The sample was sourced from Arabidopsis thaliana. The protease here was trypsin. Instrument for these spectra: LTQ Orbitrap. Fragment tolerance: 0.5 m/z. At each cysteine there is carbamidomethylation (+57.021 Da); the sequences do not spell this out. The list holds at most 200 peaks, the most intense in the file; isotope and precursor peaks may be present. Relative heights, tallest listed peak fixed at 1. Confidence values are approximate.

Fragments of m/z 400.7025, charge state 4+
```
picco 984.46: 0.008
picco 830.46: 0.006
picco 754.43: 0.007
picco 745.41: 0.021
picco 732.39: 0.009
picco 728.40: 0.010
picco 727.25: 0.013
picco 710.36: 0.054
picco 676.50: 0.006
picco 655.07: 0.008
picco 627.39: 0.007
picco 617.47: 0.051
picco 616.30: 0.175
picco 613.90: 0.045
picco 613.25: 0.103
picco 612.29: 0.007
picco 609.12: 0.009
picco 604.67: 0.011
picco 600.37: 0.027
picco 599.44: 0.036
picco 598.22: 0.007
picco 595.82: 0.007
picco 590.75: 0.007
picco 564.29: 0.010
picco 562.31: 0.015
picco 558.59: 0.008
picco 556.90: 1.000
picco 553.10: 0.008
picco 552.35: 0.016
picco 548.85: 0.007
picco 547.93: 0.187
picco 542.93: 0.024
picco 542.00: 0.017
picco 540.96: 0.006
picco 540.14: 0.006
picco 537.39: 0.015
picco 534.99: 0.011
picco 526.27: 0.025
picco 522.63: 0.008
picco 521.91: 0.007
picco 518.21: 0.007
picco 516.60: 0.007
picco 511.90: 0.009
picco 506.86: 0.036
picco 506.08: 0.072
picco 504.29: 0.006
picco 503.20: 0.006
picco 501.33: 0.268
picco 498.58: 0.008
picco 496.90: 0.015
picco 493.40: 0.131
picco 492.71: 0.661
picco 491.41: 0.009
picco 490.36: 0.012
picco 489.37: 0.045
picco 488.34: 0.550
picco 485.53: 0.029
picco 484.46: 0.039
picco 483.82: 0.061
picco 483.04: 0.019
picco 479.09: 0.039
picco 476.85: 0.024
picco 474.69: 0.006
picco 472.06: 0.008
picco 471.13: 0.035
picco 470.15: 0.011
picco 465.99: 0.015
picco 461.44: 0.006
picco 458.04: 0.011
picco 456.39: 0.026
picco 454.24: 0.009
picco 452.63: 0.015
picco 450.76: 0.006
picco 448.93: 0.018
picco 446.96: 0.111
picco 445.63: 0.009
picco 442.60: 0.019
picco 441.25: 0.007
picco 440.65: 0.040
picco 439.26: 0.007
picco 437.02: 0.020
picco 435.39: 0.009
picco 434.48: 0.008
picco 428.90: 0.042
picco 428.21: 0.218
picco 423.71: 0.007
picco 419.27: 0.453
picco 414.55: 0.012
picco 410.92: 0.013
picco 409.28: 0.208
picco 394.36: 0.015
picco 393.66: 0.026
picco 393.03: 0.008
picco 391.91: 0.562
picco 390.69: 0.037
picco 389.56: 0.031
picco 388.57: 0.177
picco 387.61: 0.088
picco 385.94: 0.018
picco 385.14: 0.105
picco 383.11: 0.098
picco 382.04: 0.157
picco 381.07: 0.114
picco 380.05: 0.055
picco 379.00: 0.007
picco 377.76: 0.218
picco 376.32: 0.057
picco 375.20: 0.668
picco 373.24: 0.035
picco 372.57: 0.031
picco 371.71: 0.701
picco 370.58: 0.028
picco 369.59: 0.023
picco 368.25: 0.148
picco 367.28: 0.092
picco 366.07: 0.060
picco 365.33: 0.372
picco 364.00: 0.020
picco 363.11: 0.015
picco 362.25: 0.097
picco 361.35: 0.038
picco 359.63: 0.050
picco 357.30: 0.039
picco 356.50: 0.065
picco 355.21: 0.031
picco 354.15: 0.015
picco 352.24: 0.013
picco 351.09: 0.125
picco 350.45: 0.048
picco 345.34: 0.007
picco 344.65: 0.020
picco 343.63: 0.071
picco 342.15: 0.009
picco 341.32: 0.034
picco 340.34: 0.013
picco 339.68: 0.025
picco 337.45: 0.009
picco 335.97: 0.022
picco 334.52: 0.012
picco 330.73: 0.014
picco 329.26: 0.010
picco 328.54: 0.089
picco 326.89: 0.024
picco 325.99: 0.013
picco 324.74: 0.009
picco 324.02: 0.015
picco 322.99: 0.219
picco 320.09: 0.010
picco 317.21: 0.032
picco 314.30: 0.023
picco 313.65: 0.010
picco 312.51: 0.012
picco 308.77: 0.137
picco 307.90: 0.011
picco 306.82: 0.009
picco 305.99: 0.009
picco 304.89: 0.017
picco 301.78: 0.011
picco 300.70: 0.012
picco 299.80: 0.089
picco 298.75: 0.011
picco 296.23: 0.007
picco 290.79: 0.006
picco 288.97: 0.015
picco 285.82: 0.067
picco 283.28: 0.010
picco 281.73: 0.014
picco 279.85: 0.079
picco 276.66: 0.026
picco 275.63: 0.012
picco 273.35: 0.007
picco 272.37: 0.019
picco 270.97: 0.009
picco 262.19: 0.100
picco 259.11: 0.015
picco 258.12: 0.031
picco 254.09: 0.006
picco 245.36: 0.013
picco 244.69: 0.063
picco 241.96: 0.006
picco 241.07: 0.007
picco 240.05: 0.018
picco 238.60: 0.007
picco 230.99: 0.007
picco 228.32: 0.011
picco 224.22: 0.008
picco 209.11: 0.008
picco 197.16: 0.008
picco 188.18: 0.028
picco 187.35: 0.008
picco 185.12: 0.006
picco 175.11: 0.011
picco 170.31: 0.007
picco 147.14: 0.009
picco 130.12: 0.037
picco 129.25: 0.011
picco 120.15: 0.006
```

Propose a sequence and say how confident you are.
HHAHGDVTEQLLDK - 99%

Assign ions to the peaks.
y2 (262.19), y5++ (308.77), b10+++ (371.71), y3 (375.20), y3 isotope (376.32), b7++ (377.76), b11+++ (409.28), b8-H2O++ or y11+++ (419.27), b8++ (428.21), b12+++ (446.96), y4 (488.34), y4 isotope (489.37), b9++ (492.71), b10-H2O++ (547.93), b10++ (556.90), b11++ (613.25), y5 (616.30), y5 isotope (617.47), y6 (745.41)

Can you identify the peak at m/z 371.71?
The peak at m/z 371.71 comes from b10+++, that is, the first 10 residues (HHAHGDVTEQ), charge 3+.

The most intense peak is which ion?
Assignment for m/z 556.90: b10++, i.e. the first 10 residues (HHAHGDVTEQ), charge 2+.

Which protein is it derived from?
Metal tolerance protein 1 (MTP1, Q9ZT63), residues 229 to 242.